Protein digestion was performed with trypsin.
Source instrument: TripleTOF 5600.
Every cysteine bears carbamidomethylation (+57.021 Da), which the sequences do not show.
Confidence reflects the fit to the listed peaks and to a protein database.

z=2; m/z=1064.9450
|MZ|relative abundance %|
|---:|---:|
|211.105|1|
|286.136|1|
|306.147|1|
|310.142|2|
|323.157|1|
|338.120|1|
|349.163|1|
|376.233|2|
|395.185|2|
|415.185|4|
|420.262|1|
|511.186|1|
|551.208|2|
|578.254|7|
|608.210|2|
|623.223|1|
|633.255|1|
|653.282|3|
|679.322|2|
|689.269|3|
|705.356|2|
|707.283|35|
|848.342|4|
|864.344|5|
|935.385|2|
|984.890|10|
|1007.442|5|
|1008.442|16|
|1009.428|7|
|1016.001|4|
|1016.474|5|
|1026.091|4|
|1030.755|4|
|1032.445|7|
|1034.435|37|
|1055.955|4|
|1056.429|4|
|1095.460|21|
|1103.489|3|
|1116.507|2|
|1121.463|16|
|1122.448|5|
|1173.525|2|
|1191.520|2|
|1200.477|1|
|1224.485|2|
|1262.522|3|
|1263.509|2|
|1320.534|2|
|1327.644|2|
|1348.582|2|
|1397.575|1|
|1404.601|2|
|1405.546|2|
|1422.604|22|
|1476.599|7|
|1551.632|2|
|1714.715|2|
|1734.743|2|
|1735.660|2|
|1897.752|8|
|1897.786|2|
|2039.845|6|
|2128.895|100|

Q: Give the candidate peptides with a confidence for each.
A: VEGEYEPTESPEEGSNYAAA [firm, 99%]

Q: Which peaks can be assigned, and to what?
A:
  395.185 y4
  653.282 y7
  1008.442 y10
  1095.460 y11
  1224.485 y12
  1422.604 y14
  1551.632 y15
  1714.715 y16
  286.136 b3
  415.185 b4
  578.254 b5
  707.283 b6
  1034.435 b9
  1121.463 b10
  1476.599 b13
  1897.752 b17
  2039.845 b19
  1404.601 y14-H2O
  211.105 b2-H2O
  689.269 b6-H2O
  1055.955 precursor-H2O^2+
  1056.429 precursor-NH3^2+
  2128.895 precursor
  306.147 internal YAA

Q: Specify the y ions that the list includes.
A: y4, y7, y10, y11, y12, y14, y15 and y16.

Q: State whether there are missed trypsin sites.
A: None were missed.